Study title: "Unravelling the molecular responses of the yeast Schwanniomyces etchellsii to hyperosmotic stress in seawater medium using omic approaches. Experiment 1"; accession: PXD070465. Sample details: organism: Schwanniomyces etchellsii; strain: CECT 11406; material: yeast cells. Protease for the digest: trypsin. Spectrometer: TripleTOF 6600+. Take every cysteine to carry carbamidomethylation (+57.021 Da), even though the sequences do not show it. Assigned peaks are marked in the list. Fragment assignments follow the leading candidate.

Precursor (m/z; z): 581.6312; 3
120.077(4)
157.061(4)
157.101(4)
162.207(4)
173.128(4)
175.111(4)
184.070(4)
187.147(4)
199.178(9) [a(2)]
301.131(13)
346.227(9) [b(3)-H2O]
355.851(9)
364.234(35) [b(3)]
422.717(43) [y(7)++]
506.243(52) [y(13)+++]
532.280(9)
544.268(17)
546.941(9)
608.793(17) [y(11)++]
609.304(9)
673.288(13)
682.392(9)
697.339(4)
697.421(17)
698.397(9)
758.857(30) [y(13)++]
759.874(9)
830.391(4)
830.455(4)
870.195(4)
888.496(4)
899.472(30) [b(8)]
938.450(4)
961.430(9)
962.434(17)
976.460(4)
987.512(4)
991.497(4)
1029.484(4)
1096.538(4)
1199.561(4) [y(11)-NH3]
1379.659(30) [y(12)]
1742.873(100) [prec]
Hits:
* LLHYAVSDPSDDVRR [90%]
Mods: none | Elemental formula: C75H119N23O25 | Calculated mass: 1741.8747 Da | Precursor mass error: -1.7 ppm | Observed mass: 1741.872 Da